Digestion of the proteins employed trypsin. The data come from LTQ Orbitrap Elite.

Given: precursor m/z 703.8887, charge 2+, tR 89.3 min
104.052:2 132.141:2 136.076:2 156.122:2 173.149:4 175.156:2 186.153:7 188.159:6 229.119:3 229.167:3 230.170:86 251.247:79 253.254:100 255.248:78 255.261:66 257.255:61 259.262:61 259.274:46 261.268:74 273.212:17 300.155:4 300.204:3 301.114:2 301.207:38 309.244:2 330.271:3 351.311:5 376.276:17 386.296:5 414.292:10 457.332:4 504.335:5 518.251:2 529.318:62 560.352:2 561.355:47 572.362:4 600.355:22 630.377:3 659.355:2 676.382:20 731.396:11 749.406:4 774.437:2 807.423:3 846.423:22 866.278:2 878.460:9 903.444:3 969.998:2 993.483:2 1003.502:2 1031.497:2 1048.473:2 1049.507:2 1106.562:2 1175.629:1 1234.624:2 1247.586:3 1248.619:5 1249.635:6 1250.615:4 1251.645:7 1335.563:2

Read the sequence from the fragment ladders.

From precursor m/z 703.8887 and charge 2+, the neutral mass comes to 1405.763 Da.

Here is the y series, read from the C-terminus and starting from water plus a proton (19.018):
y1 376.276: +357.258 = K(+229.16)
y2 504.335: +128.059 = Q
y3 561.355: +57.020 = G
y4 676.382: +115.027 = possibly D
y5 807.423: +131.041 = M
y6 878.460: +71.037 = A
y7 993.483: +115.023 = D
y8 1106.562: +113.079 = L/I
MH+ - last y ion: 300.21 = A with the terminal +229.16

Starting from a proton (1.007), the b series reads from the N-terminus:
b1 301.207: +300.200 = A with the terminal +229.16
b2 414.292: +113.085 = L/I
b3 529.318: +115.026 = D
b4 600.355: +71.037 = A
b5 731.396: +131.041 = M
b6 846.423: +115.027 = possibly D
b7 903.444: +57.021 = G
b8 1031.497: +128.053 = Q
MH+ minus water minus the last b ion: 357.26 = K(+229.16)

Result: [TMT6plex]-ALDAM[gap 115.027]GQK[TMT6plex], incomplete where a mass is shown. Any L could be I.

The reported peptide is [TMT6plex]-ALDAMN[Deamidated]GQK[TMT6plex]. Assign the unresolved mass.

115.027 Da is N[Deamidated], whose residues add up to 115.027.
Total: 1405.764 Da calculated, 1405.763 Da from the precursor.

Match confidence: 0.99
Matched peaks:
| m/z | ion |
|---|---|
| 104.052 | immonium M |
| 230.170 | intact tag |
| 273.212 | a1 |
| 300.155 | LDA internal |
| 301.114 | N[Deamidated]GQ internal |
| 301.207 | b1 |
| 376.276 | y1 |
| 386.296 | a2 |
| 414.292 | b2 |
| 504.335 | y2 |
| 529.318 | b3 |
| 561.355 | y3 |
| 572.362 | a4 |
| 600.355 | b4 |
| 659.355 | y4-NH3 |
| 676.382 | y4 |
| 731.396 | b5 |
| 807.423 | y5 |
| 846.423 | b6 |
| 878.460 | y6 |
| 903.444 | b7 |
| 993.483 | y7 |
| 1003.502 | a8 |
| 1031.497 | b8 |
| 1106.562 | y8 |